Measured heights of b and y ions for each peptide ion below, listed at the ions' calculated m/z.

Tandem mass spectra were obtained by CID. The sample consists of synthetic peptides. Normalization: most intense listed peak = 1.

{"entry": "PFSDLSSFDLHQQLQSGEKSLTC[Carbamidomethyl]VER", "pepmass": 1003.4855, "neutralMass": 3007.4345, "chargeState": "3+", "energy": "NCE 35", "Mz": [332.160,403.230,447.187,496.763,560.271,561.285,563.261,589.795,623.791,633.311,647.304,664.308,697.341,734.336,751.849,753.883,777.392,808.391,817.912,864.424,872.420,881.404,915.936,944.447,950.471,992.519,996.431,1007.013,1064.526,1073.016,1109.515,1116.532,1121.562,1138.060,1173.074,1178.583,1181.576,1223.598,1225.092,1246.574,1265.615,1281.635,1339.148,1353.147,1374.632,1382.664,1393.674,1417.669,1456.198,1502.691,1506.758,1615.775,1634.817,1743.834,1762.875], "intensity": [0.04,0.02,0.14,0.02,0.07,0.03,0.03,0.02,0.02,0.05,0.04,0.08,0.03,0.03,0.03,0.09,0.08,0.02,0.10,0.29,0.07,0.13,0.12,0.01,0.35,0.09,0.01,0.08,0.30,0.07,0.03,0.04,0.04,0.30,0.07,0.09,0.48,0.02,1.00,0.10,0.13,0.36,0.17,0.04,0.15,0.59,0.07,0.06,0.02,0.03,0.04,0.04,0.04,0.01,0.02], "annotation": ["b3","y3","b4","y8++","b5","y9++","y4","y10++","b11++","y11++","b6","y5","y12++","b7","b13++","y13++","y6","b14++","y14++","y7","b15++","b8","b16++","b17++","y16++","y8","b9","y17++","y18++","b19++","b10","b20++","y9","y19++","b21++","y10","y20++","b22++","y21++","b11","y11","y22++","y23++","b24++","b12","y24++","y12","b25++","y25++","b13","y13","b14","y14","b15","y15"]}

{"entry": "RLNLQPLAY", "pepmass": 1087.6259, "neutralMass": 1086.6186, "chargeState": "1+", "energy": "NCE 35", "Mz": [366.202,384.235,463.255,497.319,591.314,625.378,722.431,818.441,835.515,906.552,931.525], "intensity": [0.01,0.08,0.21,0.25,0.09,0.51,0.06,0.29,0.25,1.00,0.02], "annotation": ["y3","b3","y4","b4","y5","b5","b6","y7","b7","b8","y8"]}

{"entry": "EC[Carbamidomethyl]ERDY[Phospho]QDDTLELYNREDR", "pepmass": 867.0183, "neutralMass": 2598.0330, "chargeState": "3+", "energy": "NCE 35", "Mz": [290.146,345.170,419.188,426.702,483.244,531.173,547.765,575.290,604.307,646.200,654.831,689.333,690.251,696.724,712.344,753.266,769.858,817.787,833.887,852.396,933.281,955.402,965.480,1012.883,1061.339,1090.933,1094.522,1155.454,1176.366,1212.968,1235.502,1291.393], "intensity": [0.15,0.01,0.02,0.04,0.22,0.01,0.06,0.04,0.04,0.05,1.00,0.03,0.07,0.03,0.41,0.03,0.08,0.07,0.38,0.05,0.03,0.31,0.02,0.06,0.06,0.02,0.01,0.14,0.05,0.16,0.17,0.04], "annotation": ["y2","y5++","y3","y6++","y7++","b7++","y8++","y4","y9++","b9++","y10++","y5","b5","b10++","y11++","b11++","y12++","b12++","y13++","y6","b6","y14++","y7","b15++","b7","b16++","y8","b17++","b8","b18++","y18++","b9"]}

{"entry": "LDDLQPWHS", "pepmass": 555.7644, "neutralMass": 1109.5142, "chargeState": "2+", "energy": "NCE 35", "Mz": [229.118,243.109,344.145,429.188,457.229,499.222,503.243,526.241,585.288,654.299,682.341,767.383,882.410,1005.479], "intensity": [0.02,0.02,0.06,0.04,0.06,0.03,1.00,0.39,0.19,0.05,0.04,0.03,0.06,0.03], "annotation": ["b2","y2","b3","y3","b4","y8++","b8++","y4","b5","y5","b6","y6","y7","b8"]}

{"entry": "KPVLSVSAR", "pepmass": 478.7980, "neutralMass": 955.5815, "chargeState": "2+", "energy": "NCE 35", "Mz": [226.155,325.223,333.188,414.751,432.257,438.307,519.289,624.408,632.373,731.441,828.494], "intensity": [0.11,0.05,0.05,0.73,0.08,0.14,0.35,0.03,0.65,0.38,1.00], "annotation": ["b2","b3","y3","y8++","y4","b4","y5","b6","y6","y7","y8"]}

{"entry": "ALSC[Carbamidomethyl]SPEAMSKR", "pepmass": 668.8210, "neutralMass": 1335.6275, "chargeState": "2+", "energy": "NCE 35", "Mz": [272.160,303.214,390.246,409.713,432.191,453.229,519.223,521.286,533.244,576.760,592.324,616.276,633.302,721.366,745.319,816.356,818.419,905.451,947.396,1065.482,1152.514,1162.523], "intensity": [0.04,0.02,0.10,0.07,0.01,0.07,0.04,0.08,0.18,1.00,0.15,0.01,0.14,0.05,0.04,0.02,0.76,0.38,0.02,0.10,0.18,0.02], "annotation": ["b3","y2","y3","y7++","b4","y8++","b5","y4","y9++","y10++","y5","b6","y11++","y6","b7","b8","y7","y8","b9","y9","y10","b11"]}

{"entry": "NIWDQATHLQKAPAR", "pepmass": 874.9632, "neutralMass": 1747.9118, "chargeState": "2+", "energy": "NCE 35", "Mz": [343.209,392.245,414.246,460.775,483.725,511.299,529.241,540.267,542.341,546.817,604.296,610.847,657.299,668.344,670.399,703.862,728.336,752.389,761.400,783.484,787.907,817.942,829.384,920.542,966.443,1021.590,1079.527,1092.627,1207.585,1220.686,1335.680,1406.718,1503.770,1521.792,1574.807], "intensity": [0.51,0.01,0.62,0.03,0.04,0.08,0.12,0.02,0.39,0.05,0.03,0.65,0.10,0.33,0.67,0.04,0.28,0.33,1.00,0.67,0.12,0.22,0.19,0.81,0.20,0.88,0.39,0.53,0.32,0.38,0.72,0.12,0.03,0.20,0.07], "annotation": ["y3","y7++","y4","y8++","b8++","y9++","b4","b9++","y5","y10++","b10++","y11++","b5","b11++","y6","b12++","b6","b13++","y13++","y7","b14++","y14++","b7","y8","b8","y9","b9","y10","b10","y11","b11","b12","b13","y13","b14"]}

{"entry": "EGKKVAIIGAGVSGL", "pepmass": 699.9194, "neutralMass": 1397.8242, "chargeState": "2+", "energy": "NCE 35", "Mz": [276.155,315.166,363.729,375.224,420.271,432.245,443.261,448.782,484.300,503.282,512.811,542.330,542.840,560.304,562.345,605.861,606.887,613.367,634.372,635.398,673.388,726.451,786.472,839.535,857.509,896.556,956.578,967.594,1024.615,1084.672,1123.683,1210.715], "intensity": [0.15,0.12,0.02,0.03,0.02,0.10,0.12,0.06,0.07,0.10,0.13,0.33,0.15,0.55,0.16,0.20,0.05,0.82,0.26,0.32,0.69,0.69,0.15,1.00,0.12,0.16,0.04,0.34,0.12,0.09,0.16,0.02], "annotation": ["y3","b3","b7++","y4","b8++","y5","b4","b9++","b10++","y6","b11++","b5","y12++","y7","b12++","b13++","y13++","b6","b14++","y14++","y8","b7","y9","b8","y10","b9","y11","b10","b11","y12","b12","b13"]}

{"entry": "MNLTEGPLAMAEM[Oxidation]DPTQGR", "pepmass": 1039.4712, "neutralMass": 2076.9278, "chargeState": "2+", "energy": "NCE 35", "Mz": [359.175,360.199,460.222,461.247,510.724,558.299,589.265,611.763,646.286,673.326,716.832,743.339,745.342,820.362,856.423,860.387,916.930,927.460,949.404,973.951,1020.441,1058.501,1129.538,1151.482,1222.519,1258.581,1335.603,1405.616,1432.656,1489.677,1520.643,1617.696,1618.720,1718.743,1719.768,1846.802,1903.823], "intensity": [0.04,0.03,0.04,0.03,0.01,0.65,0.08,0.04,0.06,0.22,0.09,0.05,0.10,0.25,0.12,0.27,0.32,0.25,0.46,0.06,0.76,0.12,0.13,1.00,0.46,0.11,0.04,0.13,0.50,0.89,0.39,0.02,0.22,0.04,0.09,0.12,0.05], "annotation": ["b3","y3","b4","y4","y9++","y5","b5","y11++","b6","y6","y13++","b7","y14++","y7","b8","y16++","y17++","b9","y8","y18++","y9","b10","b11","y10","y11","b12","y12","b13","y13","y14","b14","b15","y15","b16","y16","b17","b18"]}

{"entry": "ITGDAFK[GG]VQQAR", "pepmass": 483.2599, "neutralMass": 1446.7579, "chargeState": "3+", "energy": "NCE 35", "Mz": [175.119,187.611,215.139,246.156,251.640,301.174,374.215,387.187,422.243,424.219,458.225,473.753,495.778,502.273,531.296,537.783,588.810,601.342,605.293,617.320,637.330,667.844,843.480,847.431], "intensity": [0.03,0.09,0.14,0.04,0.01,0.03,0.09,0.03,0.08,0.02,0.08,0.07,0.06,0.17,0.08,0.03,0.04,0.13,0.05,1.00,0.01,0.38,0.02,0.02], "annotation": ["y1","y3++","b2","y2","y4++","y5++","y3","b4","y6++","b7++","b5","b8++","y7++","y4","y8++","b9++","y9++","y5","b6","y10++","b11++","y11++","y6","b7"]}

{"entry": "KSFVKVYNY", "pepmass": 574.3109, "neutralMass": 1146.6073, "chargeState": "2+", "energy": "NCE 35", "Mz": [182.081,216.134,296.124,363.203,426.753,459.187,462.271,466.747,483.774,558.256,590.366,686.351,689.434,785.419,852.498,932.488,966.541,1019.520], "intensity": [0.04,0.06,0.15,0.02,0.06,0.14,0.29,0.06,0.23,0.06,0.11,0.27,0.21,0.11,0.24,0.30,0.05,1.00], "annotation": ["y1","b2","y2","b3","b7++","y3","b4","y7++","b8++","y4","b5","y5","b6","y6","b7","y7","b8","y8"]}